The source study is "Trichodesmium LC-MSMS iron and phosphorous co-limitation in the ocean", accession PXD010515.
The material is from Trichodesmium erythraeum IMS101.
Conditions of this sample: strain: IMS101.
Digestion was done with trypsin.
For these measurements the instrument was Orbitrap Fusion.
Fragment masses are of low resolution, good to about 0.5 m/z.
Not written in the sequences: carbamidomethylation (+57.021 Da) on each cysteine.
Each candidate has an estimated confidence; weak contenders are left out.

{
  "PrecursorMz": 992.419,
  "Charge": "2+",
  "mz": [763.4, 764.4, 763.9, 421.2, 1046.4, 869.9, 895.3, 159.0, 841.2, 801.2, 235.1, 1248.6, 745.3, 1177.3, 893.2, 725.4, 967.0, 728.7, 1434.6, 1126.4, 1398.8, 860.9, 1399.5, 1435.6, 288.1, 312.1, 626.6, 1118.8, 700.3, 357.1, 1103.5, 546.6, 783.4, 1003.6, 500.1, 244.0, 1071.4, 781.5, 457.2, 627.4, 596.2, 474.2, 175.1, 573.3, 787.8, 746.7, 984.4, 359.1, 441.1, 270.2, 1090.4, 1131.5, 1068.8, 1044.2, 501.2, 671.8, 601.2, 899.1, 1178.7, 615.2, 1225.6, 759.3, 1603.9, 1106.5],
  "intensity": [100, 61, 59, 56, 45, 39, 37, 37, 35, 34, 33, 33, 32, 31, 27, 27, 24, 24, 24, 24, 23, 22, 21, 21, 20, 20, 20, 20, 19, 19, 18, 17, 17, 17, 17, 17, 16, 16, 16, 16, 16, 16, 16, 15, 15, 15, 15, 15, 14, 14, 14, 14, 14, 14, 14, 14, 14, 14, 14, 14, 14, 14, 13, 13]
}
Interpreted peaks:
745.3 → y6
1046.4 → y8 +WD
1248.6 → y10 +SD
1434.6 → y12 +GE
235.1 → b2 +M(+15.99)S
421.2 → b3 +W
1106.5 → b9-H2O
159.0 → imm(W)
1435.6 → y12 isotope
Best match: M(+15.99)SWEGESDWDENEIIK
Estimated confidence: probable
Modifications: oxidation on M1
Chemical formula: C85H122N20O33S
Share of listed intensity explained: 20%
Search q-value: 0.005
From protein: Chromophore lyase CpcS/CpeS 3 (cpcS3, Q10XB0)
Location: 67-82
Residues whose order the peaks leave open: M1-S2, G5-E6, S7-D8, W9-D10, E11-K16